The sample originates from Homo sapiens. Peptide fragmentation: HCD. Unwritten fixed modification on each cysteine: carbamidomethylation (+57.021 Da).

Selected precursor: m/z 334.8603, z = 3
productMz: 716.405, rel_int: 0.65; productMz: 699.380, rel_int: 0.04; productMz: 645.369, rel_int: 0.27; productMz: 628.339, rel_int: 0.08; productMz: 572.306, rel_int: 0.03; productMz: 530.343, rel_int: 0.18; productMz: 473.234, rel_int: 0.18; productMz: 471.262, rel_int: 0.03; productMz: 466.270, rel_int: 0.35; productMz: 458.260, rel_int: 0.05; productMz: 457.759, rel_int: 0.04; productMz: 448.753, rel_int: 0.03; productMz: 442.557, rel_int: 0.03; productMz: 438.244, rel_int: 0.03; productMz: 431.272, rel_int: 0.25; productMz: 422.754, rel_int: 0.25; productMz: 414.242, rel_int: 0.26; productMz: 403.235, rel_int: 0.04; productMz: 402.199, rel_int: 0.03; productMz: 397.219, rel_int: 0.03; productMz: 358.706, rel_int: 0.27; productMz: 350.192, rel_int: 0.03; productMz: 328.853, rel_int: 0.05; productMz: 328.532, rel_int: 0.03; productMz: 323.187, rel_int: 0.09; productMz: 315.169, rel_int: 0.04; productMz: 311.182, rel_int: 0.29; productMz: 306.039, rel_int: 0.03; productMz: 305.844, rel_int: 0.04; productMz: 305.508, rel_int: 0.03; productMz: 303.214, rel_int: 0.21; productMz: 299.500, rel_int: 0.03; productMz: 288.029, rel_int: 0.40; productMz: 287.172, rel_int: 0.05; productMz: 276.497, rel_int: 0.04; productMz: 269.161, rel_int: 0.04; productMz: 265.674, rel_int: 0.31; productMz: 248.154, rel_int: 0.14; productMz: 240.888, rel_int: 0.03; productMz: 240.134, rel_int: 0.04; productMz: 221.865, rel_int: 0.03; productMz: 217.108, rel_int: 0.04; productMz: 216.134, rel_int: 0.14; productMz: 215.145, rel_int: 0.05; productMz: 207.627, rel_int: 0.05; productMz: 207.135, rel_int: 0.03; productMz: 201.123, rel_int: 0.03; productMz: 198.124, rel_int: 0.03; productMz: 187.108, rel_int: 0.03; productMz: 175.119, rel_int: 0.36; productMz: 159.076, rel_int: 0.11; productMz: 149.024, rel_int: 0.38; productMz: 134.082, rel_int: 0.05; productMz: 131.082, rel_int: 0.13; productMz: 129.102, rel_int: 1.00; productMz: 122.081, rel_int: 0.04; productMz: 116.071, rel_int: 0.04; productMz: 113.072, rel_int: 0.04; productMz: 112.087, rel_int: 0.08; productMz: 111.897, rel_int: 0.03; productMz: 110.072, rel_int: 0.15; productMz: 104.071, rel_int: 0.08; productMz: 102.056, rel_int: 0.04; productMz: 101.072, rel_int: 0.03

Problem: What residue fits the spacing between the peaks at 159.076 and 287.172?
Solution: The gap comes to 128.096. The residue that fits is lysine (K), residue mass 128.095.

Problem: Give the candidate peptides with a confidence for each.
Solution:
1) ASKADVQKR (0.99)

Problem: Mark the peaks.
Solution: 175.119: y1 | 303.214: y2 | 431.272: y3 | 530.343: y4 | 265.674: y4²⁺ | 645.369: y5 | 323.187: y5²⁺ | 716.405: y6 | 358.706: y6²⁺ | 422.754: y7²⁺ | 466.270: y8²⁺ | 311.182: y8³⁺ | 159.076: b2 | 287.172: b3 | 473.234: b5 | 572.306: b6 | 414.242: y3-NH3 | 207.627: y3-NH3²⁺ | 628.339: y5-NH3 | 699.380: y6-NH3 | 350.192: y6-NH3²⁺ | 457.759: y8-NH3²⁺ | 269.161: b3-H2O | 131.082: a2 | 328.853: precursor-H2O³⁺ | 198.124: int(SK-H2O) | 216.134: int(SK) | 315.169: int(KAD) | 402.199: int(SKAD) | 101.072: immonium Q | 112.087: immonium R-NH3 | 458.260: y8-NH3²⁺ iso1